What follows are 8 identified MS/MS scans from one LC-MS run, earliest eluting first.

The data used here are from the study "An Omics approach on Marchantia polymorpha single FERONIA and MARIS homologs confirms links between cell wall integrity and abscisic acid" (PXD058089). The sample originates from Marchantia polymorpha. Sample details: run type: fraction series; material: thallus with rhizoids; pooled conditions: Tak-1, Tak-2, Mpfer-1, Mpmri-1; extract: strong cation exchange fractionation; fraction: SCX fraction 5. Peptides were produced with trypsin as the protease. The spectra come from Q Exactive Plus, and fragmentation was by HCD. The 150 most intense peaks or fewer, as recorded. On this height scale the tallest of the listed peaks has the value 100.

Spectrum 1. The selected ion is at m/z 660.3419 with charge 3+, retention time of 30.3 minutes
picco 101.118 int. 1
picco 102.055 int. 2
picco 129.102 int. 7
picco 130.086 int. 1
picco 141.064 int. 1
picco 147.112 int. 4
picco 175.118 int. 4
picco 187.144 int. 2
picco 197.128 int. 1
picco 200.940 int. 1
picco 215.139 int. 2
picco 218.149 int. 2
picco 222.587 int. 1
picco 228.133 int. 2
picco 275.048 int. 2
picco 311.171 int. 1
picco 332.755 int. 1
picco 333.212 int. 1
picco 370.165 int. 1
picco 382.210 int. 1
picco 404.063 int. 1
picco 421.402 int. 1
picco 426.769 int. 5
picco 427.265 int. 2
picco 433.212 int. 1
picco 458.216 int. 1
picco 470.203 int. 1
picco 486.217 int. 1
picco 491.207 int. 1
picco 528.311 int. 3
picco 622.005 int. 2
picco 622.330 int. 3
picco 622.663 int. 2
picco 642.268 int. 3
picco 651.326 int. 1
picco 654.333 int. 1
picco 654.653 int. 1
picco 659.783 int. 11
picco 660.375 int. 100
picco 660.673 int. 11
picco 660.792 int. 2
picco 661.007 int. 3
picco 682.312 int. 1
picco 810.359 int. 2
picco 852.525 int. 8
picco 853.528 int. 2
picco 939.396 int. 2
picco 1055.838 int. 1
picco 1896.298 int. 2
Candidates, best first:
  DGPKDEPAESTPVKPAAAAK (prob. 90%)
Assigned peaks:
- y1, 147.11
- y2, 218.15
- y6, 528.31
- y9, 852.53
- y9(2+), 426.77
- b6, 642.27
- b7(2+), 370.17
- b8, 810.36
- b9, 939.40
- b9(2+), 470.20
- y1-18, 129.10
- y1-17, 130.09
- precursor-18(3+), 654.33
- precursor-17(3+), 654.65
- internal PV, 197.13
- internal PAAA, 311.17
- internal PAEST, 486.22
- Imm-E, 102.06
- y9 iso1, 853.53

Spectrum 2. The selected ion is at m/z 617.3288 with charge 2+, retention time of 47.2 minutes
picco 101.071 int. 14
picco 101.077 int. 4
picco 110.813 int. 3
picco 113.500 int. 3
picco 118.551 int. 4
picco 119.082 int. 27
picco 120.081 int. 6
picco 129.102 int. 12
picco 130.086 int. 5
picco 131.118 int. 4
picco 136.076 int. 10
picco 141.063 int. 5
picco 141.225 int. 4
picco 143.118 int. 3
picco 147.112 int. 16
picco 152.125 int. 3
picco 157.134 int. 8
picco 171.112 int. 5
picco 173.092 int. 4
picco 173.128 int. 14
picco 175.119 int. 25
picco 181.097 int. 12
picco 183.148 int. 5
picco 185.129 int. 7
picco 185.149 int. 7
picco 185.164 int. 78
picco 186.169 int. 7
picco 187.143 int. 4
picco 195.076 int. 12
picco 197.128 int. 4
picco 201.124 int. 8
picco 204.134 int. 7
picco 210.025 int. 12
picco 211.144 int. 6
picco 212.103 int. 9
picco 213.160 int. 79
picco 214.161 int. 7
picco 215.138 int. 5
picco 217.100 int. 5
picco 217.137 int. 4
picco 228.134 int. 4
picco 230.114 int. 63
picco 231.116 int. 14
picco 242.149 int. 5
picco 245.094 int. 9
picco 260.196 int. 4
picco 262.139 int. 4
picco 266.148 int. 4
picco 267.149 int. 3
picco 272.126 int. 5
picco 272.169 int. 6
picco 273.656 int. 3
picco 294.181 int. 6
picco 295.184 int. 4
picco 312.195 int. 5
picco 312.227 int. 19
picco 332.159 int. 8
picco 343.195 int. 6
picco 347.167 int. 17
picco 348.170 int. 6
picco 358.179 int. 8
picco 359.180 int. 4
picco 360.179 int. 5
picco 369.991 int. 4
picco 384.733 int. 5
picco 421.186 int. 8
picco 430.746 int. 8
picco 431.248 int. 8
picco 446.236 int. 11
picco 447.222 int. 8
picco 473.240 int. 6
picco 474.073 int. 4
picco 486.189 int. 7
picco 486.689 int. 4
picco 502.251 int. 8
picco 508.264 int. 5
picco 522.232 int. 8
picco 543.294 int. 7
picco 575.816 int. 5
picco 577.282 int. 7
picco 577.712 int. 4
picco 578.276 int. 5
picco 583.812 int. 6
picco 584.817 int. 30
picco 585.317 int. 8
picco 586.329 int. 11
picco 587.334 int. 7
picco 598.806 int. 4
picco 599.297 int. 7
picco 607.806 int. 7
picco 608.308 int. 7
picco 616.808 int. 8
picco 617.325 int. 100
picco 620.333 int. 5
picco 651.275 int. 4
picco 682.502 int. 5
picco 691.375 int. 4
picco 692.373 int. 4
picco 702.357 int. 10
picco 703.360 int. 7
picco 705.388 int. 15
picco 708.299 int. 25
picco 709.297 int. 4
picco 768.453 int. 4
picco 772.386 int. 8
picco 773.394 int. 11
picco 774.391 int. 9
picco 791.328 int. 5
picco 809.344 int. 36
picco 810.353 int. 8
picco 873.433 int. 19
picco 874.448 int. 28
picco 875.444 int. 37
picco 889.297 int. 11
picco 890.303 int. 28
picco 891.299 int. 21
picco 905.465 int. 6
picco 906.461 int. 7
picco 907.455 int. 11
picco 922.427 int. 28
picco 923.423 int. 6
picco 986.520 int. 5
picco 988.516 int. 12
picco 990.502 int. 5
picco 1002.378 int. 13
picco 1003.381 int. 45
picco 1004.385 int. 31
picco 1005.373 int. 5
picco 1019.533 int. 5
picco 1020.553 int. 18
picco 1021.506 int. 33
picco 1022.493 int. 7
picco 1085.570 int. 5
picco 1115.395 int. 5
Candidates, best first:
  VIVLTGETGC[+57.0215]GK (prob. 99%)
Assigned peaks:
- y1, 147.11
- y2, 204.13
- y4, 421.19
- y5, 522.23
- y6, 651.28
- y7, 708.30
- y8, 809.34
- y9, 922.43
- b2, 213.16
- b3, 312.23
- y1-18, 129.10
- y1-17, 130.09
- y8-18, 791.33
- y10-18(2+), 502.25
- a2, 185.16
- precursor(2+), 617.33
- a2 iso1, 186.17
- b2 iso1, 214.16
- y7 iso1, 709.30
- y8 iso1, 810.35
- y9 iso1, 923.42

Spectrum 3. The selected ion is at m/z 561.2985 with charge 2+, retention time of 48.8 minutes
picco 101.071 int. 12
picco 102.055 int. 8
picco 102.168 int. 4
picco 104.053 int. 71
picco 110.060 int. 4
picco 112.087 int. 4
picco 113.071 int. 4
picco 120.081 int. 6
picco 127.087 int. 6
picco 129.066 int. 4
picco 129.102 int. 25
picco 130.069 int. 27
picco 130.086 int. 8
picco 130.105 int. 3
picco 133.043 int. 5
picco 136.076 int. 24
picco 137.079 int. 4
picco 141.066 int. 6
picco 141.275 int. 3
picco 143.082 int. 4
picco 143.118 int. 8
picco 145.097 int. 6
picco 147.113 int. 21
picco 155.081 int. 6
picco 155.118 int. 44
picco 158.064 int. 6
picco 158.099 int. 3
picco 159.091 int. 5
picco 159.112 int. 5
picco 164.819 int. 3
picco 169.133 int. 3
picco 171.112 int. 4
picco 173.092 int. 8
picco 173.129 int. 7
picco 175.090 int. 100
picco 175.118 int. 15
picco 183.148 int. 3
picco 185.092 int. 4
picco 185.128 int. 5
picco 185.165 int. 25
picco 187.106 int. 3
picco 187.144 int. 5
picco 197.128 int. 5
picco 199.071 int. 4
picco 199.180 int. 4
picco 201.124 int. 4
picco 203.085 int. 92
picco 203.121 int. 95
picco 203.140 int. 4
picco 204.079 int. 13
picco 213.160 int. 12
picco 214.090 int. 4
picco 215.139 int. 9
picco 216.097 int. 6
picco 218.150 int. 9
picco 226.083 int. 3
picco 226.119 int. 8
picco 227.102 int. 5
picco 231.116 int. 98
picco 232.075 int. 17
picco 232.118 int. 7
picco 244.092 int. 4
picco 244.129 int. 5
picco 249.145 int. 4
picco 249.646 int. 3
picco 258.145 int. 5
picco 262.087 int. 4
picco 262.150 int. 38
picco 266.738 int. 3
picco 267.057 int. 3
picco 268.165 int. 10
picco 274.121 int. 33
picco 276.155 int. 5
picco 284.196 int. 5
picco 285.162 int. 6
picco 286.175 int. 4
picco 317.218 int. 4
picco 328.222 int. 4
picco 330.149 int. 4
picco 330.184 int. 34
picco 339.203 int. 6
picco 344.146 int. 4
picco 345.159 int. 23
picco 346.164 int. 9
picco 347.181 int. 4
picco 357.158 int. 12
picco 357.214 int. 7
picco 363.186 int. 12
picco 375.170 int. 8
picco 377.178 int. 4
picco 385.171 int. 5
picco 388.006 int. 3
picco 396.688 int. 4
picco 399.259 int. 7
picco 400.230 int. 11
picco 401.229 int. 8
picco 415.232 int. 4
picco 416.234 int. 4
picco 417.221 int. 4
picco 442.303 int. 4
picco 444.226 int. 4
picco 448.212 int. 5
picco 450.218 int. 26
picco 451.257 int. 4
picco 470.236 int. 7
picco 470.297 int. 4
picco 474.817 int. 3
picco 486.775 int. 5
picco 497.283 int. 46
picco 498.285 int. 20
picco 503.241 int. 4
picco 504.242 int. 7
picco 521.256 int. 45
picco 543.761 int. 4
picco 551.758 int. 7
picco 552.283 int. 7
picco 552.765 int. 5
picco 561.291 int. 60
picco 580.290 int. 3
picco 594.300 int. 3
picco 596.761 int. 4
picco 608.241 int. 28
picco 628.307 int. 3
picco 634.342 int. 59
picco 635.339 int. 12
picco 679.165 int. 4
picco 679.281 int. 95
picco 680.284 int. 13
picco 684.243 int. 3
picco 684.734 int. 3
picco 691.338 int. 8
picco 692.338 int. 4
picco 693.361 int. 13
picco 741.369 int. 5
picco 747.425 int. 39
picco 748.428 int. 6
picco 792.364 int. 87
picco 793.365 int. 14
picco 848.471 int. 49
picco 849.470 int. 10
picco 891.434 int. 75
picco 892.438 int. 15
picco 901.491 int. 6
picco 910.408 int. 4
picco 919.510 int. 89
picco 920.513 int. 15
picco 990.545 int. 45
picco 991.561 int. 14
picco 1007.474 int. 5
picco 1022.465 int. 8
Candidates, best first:
  MAATLLASSEK (prob. 99%)
Assigned peaks:
- y1, 147.11
- y2, 276.16
- y3, 363.19
- y4, 450.22
- y5, 521.26
- y6, 634.34
- y7, 747.43
- y8, 848.47
- y9, 919.51
- y10, 990.55
- b2, 203.09
- b3, 274.12
- b4, 375.17
- y1-18, 129.10
- y1-17, 130.09
- y2-18, 258.15
- y5-18, 503.24
- y9-18, 901.49
- y9-18(2+), 451.26
- y10-18(2+), 486.78
- b4-18, 357.16
- a2, 175.09
- internal AAT-18, 226.12
- internal AAT, 244.13
- internal ATL-18, 268.17
- internal ATL, 286.18
- internal TLL, 328.22
- internal AATL, 357.21
- internal ATLL, 399.26
- Imm-E, 102.06
- Imm-M, 104.05
- y1-18 iso1, 130.11
- y6 iso1, 635.34
- y7 iso1, 748.43
- y8 iso1, 849.47
- y9 iso1, 920.51

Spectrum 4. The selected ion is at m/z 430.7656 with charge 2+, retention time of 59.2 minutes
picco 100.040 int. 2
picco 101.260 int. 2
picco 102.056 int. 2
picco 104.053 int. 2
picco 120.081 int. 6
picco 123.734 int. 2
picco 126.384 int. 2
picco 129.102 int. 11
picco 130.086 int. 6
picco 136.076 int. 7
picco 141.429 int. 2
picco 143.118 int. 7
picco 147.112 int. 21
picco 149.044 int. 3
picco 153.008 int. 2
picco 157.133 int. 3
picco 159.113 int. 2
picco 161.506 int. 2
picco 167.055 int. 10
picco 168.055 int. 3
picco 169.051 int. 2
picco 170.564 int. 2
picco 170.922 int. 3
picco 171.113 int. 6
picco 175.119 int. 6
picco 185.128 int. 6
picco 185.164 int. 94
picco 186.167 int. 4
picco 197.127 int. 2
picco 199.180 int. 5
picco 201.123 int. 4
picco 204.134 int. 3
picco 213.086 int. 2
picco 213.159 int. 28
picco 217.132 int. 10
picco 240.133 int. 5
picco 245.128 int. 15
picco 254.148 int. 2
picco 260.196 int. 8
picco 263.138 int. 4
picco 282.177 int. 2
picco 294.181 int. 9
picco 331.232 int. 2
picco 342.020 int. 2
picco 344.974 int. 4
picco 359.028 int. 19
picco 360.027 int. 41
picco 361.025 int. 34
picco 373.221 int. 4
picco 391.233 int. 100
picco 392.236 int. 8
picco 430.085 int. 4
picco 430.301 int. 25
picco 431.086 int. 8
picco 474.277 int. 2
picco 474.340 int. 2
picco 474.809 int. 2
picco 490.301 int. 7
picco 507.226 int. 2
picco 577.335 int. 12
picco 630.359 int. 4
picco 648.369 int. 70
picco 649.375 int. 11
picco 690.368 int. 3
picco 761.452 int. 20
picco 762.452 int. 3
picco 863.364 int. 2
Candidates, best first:
  VLASVPFK (prob. 99%)
Assigned peaks:
- y1, 147.11
- y2, 294.18
- y3, 391.23
- y4, 490.30
- y5, 577.34
- y6, 648.37
- y7, 761.45
- b2, 213.16
- y1-18, 129.10
- y1-17, 130.09
- y3-18, 373.22
- y6-18, 630.36
- a2, 185.16
- internal LA-28, 157.13
- internal LA, 185.13
- internal VP, 197.13
- internal PF-28, 217.13
- internal PF, 245.13
- Imm-F, 120.08
- a2 iso1, 186.17
- y3 iso1, 392.24
- y6 iso1, 649.38
- y7 iso1, 762.45

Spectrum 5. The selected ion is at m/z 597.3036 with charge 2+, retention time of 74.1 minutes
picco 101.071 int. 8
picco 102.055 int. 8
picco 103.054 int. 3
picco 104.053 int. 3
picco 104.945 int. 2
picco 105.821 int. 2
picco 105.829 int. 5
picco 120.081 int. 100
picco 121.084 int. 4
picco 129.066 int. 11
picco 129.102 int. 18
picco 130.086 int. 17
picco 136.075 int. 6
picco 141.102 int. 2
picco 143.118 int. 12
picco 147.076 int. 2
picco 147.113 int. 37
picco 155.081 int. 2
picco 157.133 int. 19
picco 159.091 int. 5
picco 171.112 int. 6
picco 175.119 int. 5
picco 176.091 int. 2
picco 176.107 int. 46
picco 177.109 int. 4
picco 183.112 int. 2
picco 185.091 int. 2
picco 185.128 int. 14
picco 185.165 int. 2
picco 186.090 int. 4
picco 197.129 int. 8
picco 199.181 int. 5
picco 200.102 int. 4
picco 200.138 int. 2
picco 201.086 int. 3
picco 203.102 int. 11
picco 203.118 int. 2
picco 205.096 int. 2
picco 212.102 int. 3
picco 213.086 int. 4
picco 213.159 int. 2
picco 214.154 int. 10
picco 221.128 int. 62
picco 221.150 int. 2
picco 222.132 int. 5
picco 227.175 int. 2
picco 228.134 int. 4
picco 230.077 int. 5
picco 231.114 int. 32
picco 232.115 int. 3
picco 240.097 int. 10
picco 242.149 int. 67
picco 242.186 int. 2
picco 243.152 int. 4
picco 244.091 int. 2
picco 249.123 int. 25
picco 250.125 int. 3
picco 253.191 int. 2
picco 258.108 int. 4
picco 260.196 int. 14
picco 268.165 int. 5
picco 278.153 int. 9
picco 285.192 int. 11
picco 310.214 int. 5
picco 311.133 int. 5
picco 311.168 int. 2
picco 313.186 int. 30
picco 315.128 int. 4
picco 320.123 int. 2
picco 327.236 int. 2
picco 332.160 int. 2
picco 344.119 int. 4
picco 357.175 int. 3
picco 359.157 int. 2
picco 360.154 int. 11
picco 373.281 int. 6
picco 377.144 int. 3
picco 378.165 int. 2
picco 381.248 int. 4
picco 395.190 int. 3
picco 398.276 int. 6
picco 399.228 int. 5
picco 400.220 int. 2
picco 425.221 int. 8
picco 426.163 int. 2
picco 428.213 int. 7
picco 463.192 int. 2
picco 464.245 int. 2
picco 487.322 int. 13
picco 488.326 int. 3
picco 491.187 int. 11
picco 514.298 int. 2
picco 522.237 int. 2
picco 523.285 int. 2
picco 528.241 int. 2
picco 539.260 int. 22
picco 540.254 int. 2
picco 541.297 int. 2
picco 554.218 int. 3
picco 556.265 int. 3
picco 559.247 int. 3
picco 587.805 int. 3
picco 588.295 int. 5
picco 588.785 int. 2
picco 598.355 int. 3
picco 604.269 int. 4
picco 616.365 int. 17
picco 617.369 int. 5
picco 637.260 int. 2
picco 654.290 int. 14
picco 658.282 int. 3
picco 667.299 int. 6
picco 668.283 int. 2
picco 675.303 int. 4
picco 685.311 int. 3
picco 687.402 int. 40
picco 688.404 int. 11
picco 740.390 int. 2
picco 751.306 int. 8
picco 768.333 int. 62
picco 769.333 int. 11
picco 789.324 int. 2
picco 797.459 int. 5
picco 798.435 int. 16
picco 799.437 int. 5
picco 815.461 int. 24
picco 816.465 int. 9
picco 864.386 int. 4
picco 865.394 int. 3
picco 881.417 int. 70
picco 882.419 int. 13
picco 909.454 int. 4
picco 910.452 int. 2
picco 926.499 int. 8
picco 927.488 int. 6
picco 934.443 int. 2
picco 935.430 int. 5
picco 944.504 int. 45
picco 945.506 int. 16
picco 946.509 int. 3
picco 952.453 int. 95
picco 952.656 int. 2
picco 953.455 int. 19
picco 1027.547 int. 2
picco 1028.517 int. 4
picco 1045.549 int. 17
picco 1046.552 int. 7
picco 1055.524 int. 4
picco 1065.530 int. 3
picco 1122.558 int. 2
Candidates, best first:
  AGIALNDNFMK (prob. 99%)
Species: Marchantia polymorpha
Assigned peaks:
- y1, 147.11
- y2, 278.15
- y3, 425.22
- y4, 539.26
- y5, 654.29
- y6, 768.33
- y7, 881.42
- y8, 952.45
- y9, 1065.53
- y10, 1122.56
- b2, 129.07
- b3, 242.15
- b4, 313.19
- y1-18, 129.10
- y1-17, 130.09
- y4-17, 522.24
- y5-17, 637.26
- y6-17, 751.31
- y7-17, 864.39
- y8-18, 934.44
- y8-17, 935.43
- b6-17, 523.29
- a2, 101.07
- a3, 214.15
- a4, 285.19
- precursor-18(2+), 588.30
- precursor-17(2+), 588.79
- internal GI-28, 143.12
- internal IA-28, 157.13
- internal GI, 171.11
- internal IA, 185.13
- internal LN-28, 200.14
- internal LN, 228.13
- internal ND, 230.08
- internal NDN, 344.12
- internal DNF, 377.14
- internal NDNF, 491.19
- Imm-M, 104.05
- Imm-F, 120.08
- Imm-F iso1, 121.08
- b3 iso1, 243.15
- y6 iso1, 769.33
- y7-17 iso1, 865.39
- y7 iso1, 882.42
- y8 iso1, 953.46

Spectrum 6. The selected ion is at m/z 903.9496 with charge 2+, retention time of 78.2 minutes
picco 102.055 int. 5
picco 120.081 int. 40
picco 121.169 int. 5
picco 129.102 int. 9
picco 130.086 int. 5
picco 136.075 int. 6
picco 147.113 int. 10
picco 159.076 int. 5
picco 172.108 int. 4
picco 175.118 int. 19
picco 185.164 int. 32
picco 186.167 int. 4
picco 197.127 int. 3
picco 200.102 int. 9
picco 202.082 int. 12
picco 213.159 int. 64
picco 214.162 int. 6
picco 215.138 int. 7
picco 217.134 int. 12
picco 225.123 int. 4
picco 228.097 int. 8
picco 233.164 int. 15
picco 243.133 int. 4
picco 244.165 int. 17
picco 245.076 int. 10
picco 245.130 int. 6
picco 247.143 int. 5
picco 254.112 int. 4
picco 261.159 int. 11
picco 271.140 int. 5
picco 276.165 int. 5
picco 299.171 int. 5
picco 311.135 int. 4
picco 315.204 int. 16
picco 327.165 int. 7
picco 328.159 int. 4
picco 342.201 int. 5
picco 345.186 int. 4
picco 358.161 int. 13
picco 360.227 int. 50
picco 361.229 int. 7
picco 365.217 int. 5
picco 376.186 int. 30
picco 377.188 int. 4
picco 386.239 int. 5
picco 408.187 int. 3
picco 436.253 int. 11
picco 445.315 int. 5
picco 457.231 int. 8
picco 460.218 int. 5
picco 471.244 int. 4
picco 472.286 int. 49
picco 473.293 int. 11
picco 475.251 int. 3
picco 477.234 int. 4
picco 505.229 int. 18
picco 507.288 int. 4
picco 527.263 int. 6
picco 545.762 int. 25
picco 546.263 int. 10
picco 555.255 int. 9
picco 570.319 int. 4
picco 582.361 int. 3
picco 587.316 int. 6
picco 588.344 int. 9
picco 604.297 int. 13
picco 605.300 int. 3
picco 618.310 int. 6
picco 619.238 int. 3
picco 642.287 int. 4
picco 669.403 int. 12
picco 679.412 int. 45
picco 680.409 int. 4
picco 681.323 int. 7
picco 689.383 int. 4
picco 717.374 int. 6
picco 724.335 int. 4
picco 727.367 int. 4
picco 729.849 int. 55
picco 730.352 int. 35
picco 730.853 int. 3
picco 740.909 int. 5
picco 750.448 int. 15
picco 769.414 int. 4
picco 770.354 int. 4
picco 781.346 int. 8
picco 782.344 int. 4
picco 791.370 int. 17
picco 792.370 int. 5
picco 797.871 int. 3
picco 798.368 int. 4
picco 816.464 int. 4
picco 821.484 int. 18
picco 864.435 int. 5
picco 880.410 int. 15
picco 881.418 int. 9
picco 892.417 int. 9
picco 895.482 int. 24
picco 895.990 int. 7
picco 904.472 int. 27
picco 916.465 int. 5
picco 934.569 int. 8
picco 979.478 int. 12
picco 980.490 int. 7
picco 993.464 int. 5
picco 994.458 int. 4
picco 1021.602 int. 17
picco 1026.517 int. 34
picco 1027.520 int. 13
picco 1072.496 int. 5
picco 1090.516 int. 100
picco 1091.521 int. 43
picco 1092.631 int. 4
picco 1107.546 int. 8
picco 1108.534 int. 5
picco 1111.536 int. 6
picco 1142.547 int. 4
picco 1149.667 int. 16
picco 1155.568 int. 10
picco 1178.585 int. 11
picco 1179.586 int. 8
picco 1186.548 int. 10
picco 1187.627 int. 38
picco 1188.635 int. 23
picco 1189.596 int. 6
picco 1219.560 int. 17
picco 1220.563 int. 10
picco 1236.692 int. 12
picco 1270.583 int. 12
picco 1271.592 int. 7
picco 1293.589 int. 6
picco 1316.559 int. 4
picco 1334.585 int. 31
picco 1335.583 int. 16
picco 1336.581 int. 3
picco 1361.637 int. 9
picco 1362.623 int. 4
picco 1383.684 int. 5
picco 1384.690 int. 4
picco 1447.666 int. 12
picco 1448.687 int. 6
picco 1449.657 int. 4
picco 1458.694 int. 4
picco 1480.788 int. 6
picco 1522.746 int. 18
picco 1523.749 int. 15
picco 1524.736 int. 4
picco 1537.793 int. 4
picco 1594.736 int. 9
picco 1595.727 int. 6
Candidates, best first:
  IVFLDEPTTGM[+15.9949]DPVTR (prob. 99%)
Assigned peaks:
- y1, 175.12
- y2, 276.17
- y4, 472.29
- y5, 587.32
- y7, 791.37
- y8, 892.42
- y9, 993.46
- y10, 1090.52
- y10(2+), 545.76
- y11, 1219.56
- y12, 1334.59
- y13, 1447.67
- y13(2+), 724.34
- y14, 1594.74
- y14(2+), 797.87
- b2, 213.16
- b3, 360.23
- b6, 717.37
- y7-64, 727.37
- y10-64, 1026.52
- y10-18, 1072.50
- y11-64, 1155.57
- y12-64, 1270.58
- a2, 185.16
- a6, 689.38
- internal LDE, 358.16
- internal FLD, 376.19
- internal VFLD, 475.25
- internal FLDE, 505.23
- internal PTTGM[+15.9949]D, 619.24
- Imm-E, 102.06
- Imm-F, 120.08
- a2 iso1, 186.17
- b2 iso1, 214.16
- b3 iso1, 361.23
- internal FLD iso1, 377.19
- y4 iso1, 473.29
- y10(2+) iso1, 546.26
- y7 iso1, 792.37
- y14(2+) iso1, 798.37
- y10-64 iso1, 1027.52
- y10 iso1, 1091.52
- y11 iso1, 1220.56
- y12-64 iso1, 1271.59
- y12 iso1, 1335.58
- y12 iso2, 1336.58
- y14 iso1, 1595.73
Further peaks fit a co-eluting peptide: QAAGPFSGASLAAPPVAAPK (2+, m/z 904.49): y1 147.11, b2 200.10, y2 244.17, b3 271.14, y3 315.20, b4 328.16, y4 386.24, y6 582.36, y7 679.41, y8 750.45, y9 821.48, y10 934.57, y11 1021.60, y12 1092.63, y13 1149.67, y14 1236.69

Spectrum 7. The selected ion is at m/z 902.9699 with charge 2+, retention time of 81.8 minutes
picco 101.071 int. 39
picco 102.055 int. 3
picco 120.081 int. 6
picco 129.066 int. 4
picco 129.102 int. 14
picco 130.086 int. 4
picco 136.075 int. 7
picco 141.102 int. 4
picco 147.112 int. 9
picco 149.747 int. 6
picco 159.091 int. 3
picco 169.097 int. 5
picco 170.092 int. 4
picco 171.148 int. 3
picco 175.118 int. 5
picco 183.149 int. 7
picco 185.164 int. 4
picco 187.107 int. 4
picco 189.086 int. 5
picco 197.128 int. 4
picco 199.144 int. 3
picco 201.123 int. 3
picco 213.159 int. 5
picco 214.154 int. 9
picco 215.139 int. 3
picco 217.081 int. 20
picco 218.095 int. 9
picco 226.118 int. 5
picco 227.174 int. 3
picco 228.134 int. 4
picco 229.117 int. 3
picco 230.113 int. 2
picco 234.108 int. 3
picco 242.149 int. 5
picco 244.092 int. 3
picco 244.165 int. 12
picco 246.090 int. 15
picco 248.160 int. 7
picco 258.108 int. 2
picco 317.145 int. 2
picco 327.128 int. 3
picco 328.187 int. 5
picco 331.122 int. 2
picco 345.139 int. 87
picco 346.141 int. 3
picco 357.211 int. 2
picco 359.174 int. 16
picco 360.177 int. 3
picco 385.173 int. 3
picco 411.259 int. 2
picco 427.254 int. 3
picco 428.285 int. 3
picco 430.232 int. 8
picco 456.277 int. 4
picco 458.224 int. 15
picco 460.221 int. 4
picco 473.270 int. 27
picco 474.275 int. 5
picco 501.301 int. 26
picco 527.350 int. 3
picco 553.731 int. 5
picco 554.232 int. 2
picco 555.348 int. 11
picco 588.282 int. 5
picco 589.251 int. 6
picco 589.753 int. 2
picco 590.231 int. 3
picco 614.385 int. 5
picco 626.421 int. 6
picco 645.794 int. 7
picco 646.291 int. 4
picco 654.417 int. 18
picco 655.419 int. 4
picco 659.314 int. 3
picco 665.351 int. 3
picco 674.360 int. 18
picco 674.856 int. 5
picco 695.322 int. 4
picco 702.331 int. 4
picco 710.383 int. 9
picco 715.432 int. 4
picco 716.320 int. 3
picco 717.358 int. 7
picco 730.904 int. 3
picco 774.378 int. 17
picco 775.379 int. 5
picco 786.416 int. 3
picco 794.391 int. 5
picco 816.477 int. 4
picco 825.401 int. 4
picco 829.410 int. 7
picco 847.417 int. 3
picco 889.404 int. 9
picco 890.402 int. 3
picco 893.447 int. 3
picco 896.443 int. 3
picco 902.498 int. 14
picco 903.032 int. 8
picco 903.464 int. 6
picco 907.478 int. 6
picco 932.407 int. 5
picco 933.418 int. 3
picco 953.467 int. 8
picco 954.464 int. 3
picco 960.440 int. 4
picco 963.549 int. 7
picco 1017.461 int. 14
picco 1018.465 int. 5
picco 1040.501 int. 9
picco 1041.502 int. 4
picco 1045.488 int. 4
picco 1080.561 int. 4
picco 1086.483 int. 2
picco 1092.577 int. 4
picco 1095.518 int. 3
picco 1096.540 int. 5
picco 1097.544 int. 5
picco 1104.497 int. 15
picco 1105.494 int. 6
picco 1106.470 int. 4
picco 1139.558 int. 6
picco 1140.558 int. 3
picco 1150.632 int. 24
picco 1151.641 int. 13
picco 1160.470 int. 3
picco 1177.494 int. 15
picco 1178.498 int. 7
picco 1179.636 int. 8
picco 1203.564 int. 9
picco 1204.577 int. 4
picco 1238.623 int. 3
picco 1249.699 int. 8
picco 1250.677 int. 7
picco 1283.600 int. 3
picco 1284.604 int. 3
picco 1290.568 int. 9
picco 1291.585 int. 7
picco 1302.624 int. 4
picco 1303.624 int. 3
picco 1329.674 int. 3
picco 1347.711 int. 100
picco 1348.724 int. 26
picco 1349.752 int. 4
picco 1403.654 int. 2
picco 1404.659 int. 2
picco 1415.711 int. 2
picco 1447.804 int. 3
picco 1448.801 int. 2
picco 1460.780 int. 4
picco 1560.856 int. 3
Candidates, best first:
  SEQIPASEFTTLPSGLK (prob. 99%)
Species: Marchantia polymorpha
Assigned peaks:
- y1, 147.11
- y5, 501.30
- y6, 614.39
- y7, 715.43
- y8, 816.48
- y9, 963.55
- y13, 1347.71
- y13(2+), 674.36
- y14(2+), 730.90
- b2, 217.08
- b3, 345.14
- b4, 458.22
- y1-18, 129.10
- y1-17, 130.09
- y9-18(2+), 473.27
- y13-18(2+), 665.35
- y15-17(2+), 786.42
- b3-18, 327.13
- a2, 189.09
- a3, 317.15
- internal PA-28, 141.10
- internal PA, 169.10
- internal TL-18, 197.13
- internal QI-28, 214.15
- internal TL, 215.14
- internal EQ-28, 230.11
- internal QI, 242.15
- internal EQ, 258.11
- internal PASE, 385.17
- Imm-Q, 101.07
- Imm-E, 102.06
- Imm-F, 120.08
- b3 iso1, 346.14
- y13(2+) iso1, 674.86
- y13 iso1, 1348.72

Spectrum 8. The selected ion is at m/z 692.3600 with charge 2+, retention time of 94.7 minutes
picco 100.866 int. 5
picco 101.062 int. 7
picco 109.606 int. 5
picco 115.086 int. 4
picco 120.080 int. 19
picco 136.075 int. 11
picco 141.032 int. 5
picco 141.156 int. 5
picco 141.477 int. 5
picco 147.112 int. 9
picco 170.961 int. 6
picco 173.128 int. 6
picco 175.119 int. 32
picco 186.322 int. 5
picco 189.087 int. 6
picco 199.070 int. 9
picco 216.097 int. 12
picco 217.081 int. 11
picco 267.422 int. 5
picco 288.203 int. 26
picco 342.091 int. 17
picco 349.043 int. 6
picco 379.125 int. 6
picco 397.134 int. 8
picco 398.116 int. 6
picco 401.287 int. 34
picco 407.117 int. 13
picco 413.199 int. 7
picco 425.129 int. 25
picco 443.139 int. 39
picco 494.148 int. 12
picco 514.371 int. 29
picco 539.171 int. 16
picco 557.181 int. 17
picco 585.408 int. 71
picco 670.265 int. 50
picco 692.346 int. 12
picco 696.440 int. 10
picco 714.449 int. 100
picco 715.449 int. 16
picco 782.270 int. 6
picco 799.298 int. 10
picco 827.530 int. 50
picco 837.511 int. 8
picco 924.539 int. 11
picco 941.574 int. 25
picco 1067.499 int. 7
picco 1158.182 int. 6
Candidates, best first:
  [-17.0265]-QDDTNLEALLLR (prob. 99%)
Assigned peaks:
- y1, 175.12
- y2, 288.20
- y3, 401.29
- y4, 514.37
- y5, 585.41
- y6, 714.45
- y7, 827.53
- y8, 941.57
- b3, 342.09
- b4, 443.14
- b5, 557.18
- b6, 670.27
- b7, 799.30
- y6-18, 696.44
- y8-17, 924.54
- b4-18, 425.13
- b5-18, 539.17
- a2, 199.07
- internal DT-28, 189.09
- internal TN, 216.10
- internal DT, 217.08
- y6 iso1, 715.45